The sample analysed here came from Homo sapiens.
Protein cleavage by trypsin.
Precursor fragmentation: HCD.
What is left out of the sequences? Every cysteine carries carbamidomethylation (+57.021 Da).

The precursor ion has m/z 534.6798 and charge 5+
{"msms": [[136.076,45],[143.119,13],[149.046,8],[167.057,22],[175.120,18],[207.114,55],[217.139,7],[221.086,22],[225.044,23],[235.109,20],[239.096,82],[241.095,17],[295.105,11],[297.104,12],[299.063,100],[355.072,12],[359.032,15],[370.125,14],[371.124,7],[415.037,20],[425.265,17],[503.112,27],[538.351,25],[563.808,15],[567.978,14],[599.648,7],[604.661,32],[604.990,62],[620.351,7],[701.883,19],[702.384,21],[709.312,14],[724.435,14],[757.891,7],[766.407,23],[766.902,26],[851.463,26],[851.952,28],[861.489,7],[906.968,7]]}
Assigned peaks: {"175.120": "y1", "425.265": "y3", "538.351": "y4", "724.435": "y5", "861.489": "y6", "563.808": "y8++", "620.351": "y9++", "701.883": "y10++", "766.407": "y11++", "851.463": "y13++", "567.978": "y13+++", "235.109": "b2", "757.891": "y11-NH3++", "906.968": "y14-NH3++", "709.312": "b6-H2O", "207.114": "a2", "136.076": "imm(Y)", "702.384": "y10++ M+1", "766.902": "y11++ M+1"}
Shortlist:
  AYMLM[Oxidation]TLQGLEYLHQHWILHR: 50%
  AYM[Oxidation]LMTLQGLEYLHQHWILHR: 50%
Protein match: Cyclin-dependent kinase 7 (CDK7, P50613); Residues: 116-136